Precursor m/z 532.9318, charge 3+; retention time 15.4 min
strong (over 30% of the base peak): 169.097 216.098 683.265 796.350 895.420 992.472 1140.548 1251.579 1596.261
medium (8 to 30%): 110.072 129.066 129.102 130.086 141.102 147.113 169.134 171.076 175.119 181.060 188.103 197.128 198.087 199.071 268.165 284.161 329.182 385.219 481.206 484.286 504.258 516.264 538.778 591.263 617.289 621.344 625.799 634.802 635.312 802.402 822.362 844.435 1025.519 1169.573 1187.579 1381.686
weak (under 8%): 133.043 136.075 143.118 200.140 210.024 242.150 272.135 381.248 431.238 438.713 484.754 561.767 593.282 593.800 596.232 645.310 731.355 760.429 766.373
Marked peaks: immonium H at 110.072; y1-H2O at 129.102; y1-NH3 at 130.086; y1 at 147.113; a2 at 188.103; b2-H2O at 198.087; b2-NH3 at 199.071; b2 at 216.098; b3 at 329.182; y3 at 385.219; y4 at 484.286; y8++ at 484.754; y9-H2O++ at 504.258; y10-H2O++ at 561.767; y5 at 621.344; y11-H2O++ at 625.799; y11++ at 634.802; y9 at 1025.519; y10 at 1140.548; y11-NH3 at 1251.579; y12 at 1381.686
Ranked matches:
1. TNIQDGSM[Oxidation]LHVTHK (prob. 99%)
Mods: oxidation on M8
Molecular formula: C66H109N21O23S
Monoisotopic mass: 1595.7726 Da
Precursor mass error: +0.6 ppm
Explained intensity: 37%
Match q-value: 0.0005
Measured neutral mass: 1595.774 Da

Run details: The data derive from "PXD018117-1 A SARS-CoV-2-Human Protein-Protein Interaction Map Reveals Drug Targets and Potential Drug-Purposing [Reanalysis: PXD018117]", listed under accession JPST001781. Cleavage enzyme: trypsin. Note that the instrument was Q Exactive Plus.